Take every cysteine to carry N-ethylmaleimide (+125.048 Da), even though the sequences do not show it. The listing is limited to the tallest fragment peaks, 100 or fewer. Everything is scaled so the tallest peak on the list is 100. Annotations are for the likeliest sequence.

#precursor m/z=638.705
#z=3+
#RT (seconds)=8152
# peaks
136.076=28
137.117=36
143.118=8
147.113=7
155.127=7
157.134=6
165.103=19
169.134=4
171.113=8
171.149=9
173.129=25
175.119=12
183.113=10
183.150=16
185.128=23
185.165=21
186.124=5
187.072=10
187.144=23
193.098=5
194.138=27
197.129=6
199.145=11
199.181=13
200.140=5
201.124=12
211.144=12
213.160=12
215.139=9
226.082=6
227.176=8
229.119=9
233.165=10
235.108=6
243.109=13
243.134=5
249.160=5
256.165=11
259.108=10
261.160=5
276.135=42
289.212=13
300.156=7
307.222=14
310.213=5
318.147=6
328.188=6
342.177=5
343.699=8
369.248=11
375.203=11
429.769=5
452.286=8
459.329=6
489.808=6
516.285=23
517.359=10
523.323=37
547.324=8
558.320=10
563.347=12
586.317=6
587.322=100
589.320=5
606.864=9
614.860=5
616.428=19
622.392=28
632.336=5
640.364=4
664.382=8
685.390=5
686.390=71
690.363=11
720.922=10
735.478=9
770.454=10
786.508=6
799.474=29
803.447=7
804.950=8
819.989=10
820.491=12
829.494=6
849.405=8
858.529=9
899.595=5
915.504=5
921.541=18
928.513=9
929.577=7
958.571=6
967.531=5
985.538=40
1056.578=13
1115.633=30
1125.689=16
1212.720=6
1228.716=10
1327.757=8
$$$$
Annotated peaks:
185.128: y1 +R(+10)
256.165: y2 +A
369.248: y3 +I
516.285: y4 +M(ox)
587.322: y5 +A
686.390: y6 +V
343.699: y6(2+)
799.474: y7 +L
928.513: y8 +E
985.538: y9 +G
1056.578: y10 +A
194.138: b2 +GK(+8)
307.222: b3 +L
517.359: b5 +PI
616.428: b6 +V
858.529: b8 +NQ
429.769: b8(2+)
1115.633: b11 +AGE
558.320: b11(2+)
1228.716: b12 +L
614.860: b12(2+)
452.286: y4-CH4SO
523.323: y5-CH4SO
622.392: y6-CH4SO
735.478: y7-CH4SO
921.541: y9-CH4SO
967.531: y9-H2O
289.212: b3-H2O
143.118: internal-VA-CO
171.113: internal-VA
183.150: internal-LP-CO
185.165: internal-IV-CO
187.072: internal-GE
211.144: internal-LP
213.160: internal-IV
215.139: internal-EL-CO
243.109: internal-NQ
243.134: internal-EL
300.156: internal-GEL
310.213: internal-PIV
318.147: internal-VAM(ox)
342.177: internal-VNQ
Putative peptide: GK(+8)LPIVNQAGELVAM(ox)IAR(+10)
Confidence in the match: secure
Modified residues: a heavy SILAC label on K2, oxidation on M15 and a heavy SILAC label on R18 | Monoisotopic mass: 1913.0887 Da | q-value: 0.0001

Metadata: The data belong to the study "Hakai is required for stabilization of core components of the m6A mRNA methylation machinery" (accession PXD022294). Material from Drosophila melanogaster was analysed. Recorded for this sample: strain: S2R+; material: cells; silac mix: Hakai knockdown (heavy) vs lacZ control knockdown (light), forward. Digestion protease: trypsin. Setup: Q Exactive Plus, HCD.